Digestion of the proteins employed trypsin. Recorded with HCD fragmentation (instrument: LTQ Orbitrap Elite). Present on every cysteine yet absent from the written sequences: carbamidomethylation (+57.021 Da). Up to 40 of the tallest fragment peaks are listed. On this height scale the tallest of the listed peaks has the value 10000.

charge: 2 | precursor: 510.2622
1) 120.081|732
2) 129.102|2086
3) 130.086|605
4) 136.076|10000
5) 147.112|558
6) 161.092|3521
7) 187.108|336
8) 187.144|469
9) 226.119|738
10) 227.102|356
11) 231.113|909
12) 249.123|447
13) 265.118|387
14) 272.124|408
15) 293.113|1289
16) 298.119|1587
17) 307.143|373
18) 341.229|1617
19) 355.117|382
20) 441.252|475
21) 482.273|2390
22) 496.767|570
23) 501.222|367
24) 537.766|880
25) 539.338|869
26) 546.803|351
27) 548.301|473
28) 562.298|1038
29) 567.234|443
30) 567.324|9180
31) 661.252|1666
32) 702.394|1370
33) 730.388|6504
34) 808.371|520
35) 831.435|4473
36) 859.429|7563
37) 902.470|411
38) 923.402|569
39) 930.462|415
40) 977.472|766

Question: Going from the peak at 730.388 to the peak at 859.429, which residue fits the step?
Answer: The spacing comes out at 129.041. That corresponds to glutamate (E), residue mass 129.043.

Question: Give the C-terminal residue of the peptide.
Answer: Alanine, A.

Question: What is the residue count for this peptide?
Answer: 9 residues.

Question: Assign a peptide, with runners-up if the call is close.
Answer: RLAPEYEAA
P(correct): 0.99

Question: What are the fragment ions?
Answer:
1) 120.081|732 [?]
2) 129.102|2086 [?]
3) 130.086|605 [?]
4) 136.076|10000 [imm. Y]
5) 147.112|558 [?]
6) 161.092|3521 [y2]
7) 187.108|336 [?]
8) 187.144|469 [?]
9) 226.119|738 [?]
10) 227.102|356 [internal PE]
11) 231.113|909 [?]
12) 249.123|447 [?]
13) 265.118|387 [internal EY-CO]
14) 272.124|408 [y3-H2O]
15) 293.113|1289 [internal EY]
16) 298.119|1587 [?]
17) 307.143|373 [?]
18) 341.229|1617 [b3]
19) 355.117|382 [?]
20) 441.252|475 [?]
21) 482.273|2390 [?]
22) 496.767|570 [?]
23) 501.222|367 [?]
24) 537.766|880 [?]
25) 539.338|869 [?]
26) 546.803|351 [?]
27) 548.301|473 [?]
28) 562.298|1038 [?]
29) 567.234|443 [?]
30) 567.324|9180 [b5]
31) 661.252|1666 [?]
32) 702.394|1370 [a6]
33) 730.388|6504 [b6]
34) 808.371|520 [?]
35) 831.435|4473 [a7]
36) 859.429|7563 [b7]
37) 902.470|411 [a8]
38) 923.402|569 [?]
39) 930.462|415 [b8]
40) 977.472|766 [?]

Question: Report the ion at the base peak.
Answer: The ion at m/z 136.076 is imm. Y, corresponding to the immonium ion of tyrosine.

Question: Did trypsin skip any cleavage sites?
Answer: 1, C-terminal to R1.

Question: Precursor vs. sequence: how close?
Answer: We calculate m/z 510.2615, so the error is +1.5 ppm.